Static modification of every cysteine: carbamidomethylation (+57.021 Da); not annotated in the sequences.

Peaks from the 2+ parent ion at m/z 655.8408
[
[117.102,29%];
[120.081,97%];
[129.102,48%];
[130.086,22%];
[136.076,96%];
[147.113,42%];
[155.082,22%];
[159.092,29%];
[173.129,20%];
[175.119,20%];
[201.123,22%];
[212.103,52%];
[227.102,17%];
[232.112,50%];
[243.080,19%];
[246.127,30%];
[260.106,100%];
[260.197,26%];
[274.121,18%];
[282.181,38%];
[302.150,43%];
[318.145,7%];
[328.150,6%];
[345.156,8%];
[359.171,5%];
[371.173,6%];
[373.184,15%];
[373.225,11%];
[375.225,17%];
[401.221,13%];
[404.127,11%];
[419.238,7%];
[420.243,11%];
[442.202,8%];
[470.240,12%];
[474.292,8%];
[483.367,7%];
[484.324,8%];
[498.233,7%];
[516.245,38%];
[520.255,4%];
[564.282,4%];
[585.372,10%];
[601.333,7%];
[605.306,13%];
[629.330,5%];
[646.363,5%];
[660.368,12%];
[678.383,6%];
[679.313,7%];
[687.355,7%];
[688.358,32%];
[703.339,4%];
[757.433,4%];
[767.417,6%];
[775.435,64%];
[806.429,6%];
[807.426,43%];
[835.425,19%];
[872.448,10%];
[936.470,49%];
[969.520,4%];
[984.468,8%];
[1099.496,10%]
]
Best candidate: VCLYPGFVDLK
Est. probability: 90%
Theoretical neutral mass: 1309.6740 Da
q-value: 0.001
Precursor neutral mass: 1309.667 Da
Order not fixed by the main ion series: V1-C2, L3-Y4, G6-F7
What each peak is:
[
[117.102,29%] [?];
[120.081,97%] [immonium F];
[129.102,48%] [y1-18];
[130.086,22%] [y1-17];
[136.076,96%] [immonium Y];
[147.113,42%] [y1];
[155.082,22%] [int(PG)];
[159.092,29%] [?];
[173.129,20%] [?];
[175.119,20%] [?];
[201.123,22%] [?];
[212.103,52%] [?];
[227.102,17%] [?];
[232.112,50%] [a2];
[243.080,19%] [?];
[246.127,30%] [int(CL-28)];
[260.106,100%] [b2];
[260.197,26%] [y2];
[274.121,18%] [int(CL)];
[282.181,38%] [?];
[302.150,43%] [int(PGF)];
[318.145,7%] [int(YPG)];
[328.150,6%] [?];
[345.156,8%] [?];
[359.171,5%] [?];
[371.173,6%] [?];
[373.184,15%] [?];
[373.225,11%] [?];
[375.225,17%] [y3];
[401.221,13%] [int(PGFV)];
[404.127,11%] [?];
[419.238,7%] [?];
[420.243,11%] [?];
[442.202,8%] [?];
[470.240,12%] [?];
[474.292,8%] [y4];
[483.367,7%] [?];
[484.324,8%] [?];
[498.233,7%] [?];
[516.245,38%] [int(PGFVD)];
[520.255,4%] [?];
[564.282,4%] [?];
[585.372,10%] [?];
[601.333,7%] [?];
[605.306,13%] [?];
[629.330,5%] [int(PGFVDL)];
[646.363,5%] [?];
[660.368,12%] [y6-18];
[678.383,6%] [y6];
[679.313,7%] [?];
[687.355,7%] [?];
[688.358,32%] [?];
[703.339,4%] [?];
[757.433,4%] [?];
[767.417,6%] [?];
[775.435,64%] [y7];
[806.429,6%] [?];
[807.426,43%] [?];
[835.425,19%] [?];
[872.448,10%] [?];
[936.470,49%] [b8];
[969.520,4%] [?];
[984.468,8%] [?];
[1099.496,10%] [?]
]

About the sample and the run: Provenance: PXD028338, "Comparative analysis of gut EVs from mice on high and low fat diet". Organism of origin: Mus musculus. Recorded for this sample: material: small intestine-derived extracellular vesicles; treatment: high-fat diet; extract: ultracentrifugation and sucrose cushion EV pellet. The digest was prepared with trypsin. Measurements were performed with Q Exactive HF as the instrument.